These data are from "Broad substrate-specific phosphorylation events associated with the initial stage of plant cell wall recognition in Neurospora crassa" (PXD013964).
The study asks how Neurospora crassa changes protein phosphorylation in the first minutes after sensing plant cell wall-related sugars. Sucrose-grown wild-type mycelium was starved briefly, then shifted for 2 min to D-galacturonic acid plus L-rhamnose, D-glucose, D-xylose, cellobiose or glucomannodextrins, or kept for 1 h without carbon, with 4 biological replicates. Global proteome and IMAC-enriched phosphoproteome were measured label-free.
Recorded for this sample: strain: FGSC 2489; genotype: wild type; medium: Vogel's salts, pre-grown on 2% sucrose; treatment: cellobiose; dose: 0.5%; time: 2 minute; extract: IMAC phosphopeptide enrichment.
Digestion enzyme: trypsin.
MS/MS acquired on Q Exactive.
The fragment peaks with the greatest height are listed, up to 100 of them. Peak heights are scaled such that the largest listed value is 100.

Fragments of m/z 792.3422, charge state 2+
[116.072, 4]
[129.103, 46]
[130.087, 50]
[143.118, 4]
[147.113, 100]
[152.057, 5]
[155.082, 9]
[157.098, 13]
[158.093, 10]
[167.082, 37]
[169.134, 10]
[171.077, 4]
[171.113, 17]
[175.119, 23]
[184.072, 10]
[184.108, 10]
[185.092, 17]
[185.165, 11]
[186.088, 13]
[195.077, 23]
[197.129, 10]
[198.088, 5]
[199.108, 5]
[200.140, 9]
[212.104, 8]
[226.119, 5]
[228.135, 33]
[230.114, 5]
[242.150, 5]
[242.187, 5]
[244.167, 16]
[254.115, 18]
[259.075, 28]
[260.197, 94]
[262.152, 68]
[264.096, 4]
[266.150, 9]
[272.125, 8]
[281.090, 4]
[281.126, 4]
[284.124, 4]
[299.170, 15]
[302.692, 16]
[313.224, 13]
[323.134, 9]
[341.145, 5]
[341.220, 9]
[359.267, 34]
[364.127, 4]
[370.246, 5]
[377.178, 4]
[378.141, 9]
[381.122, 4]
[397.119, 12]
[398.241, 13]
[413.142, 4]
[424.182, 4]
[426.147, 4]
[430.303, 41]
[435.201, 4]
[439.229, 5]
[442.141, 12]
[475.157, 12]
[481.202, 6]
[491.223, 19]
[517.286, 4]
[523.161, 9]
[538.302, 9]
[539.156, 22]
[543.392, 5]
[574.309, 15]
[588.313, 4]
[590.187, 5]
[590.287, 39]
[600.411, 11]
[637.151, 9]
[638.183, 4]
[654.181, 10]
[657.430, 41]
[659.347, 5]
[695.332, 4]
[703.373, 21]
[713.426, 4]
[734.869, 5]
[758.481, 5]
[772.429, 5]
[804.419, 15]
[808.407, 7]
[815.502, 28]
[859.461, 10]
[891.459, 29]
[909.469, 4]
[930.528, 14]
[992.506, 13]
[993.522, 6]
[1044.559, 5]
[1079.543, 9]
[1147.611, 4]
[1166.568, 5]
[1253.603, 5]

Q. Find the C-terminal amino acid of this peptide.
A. The residue is lysine (K).

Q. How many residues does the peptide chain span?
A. Number of residues: 15.

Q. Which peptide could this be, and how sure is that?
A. [Gln->pyro-Glu]-QM[Oxidation]S[Phospho]NNDGTGGLAVIK
Confidence in the match: 0.99

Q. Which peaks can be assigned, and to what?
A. [(129.103, "y1-H2O"), (130.087, "y1-NH3"), (147.113, "y1"), (195.077, "b2-CH4SO"), (228.135, "internal GGL"), (242.150, "internal GLA"), (242.187, "y2-H2O"), (259.075, "b2"), (260.197, "y2"), (299.170, "internal GGLA"), (341.220, "internal GLAV"), (359.267, "y3"), (430.303, "y4"), (442.141, "b4-H3PO4"), (543.392, "y5"), (600.411, "y6"), (657.430, "y7"), (758.481, "y8"), (815.502, "y9"), (930.528, "y10"), (1044.559, "y11")]

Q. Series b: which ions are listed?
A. b2.

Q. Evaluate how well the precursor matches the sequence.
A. The mass error is 0.0 ppm, as the calculated m/z is 792.3422.

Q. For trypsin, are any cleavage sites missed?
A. None.

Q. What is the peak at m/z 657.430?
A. Peak m/z 657.430 -> y7: the last 7 residues (GGLAVIK), charge 1+.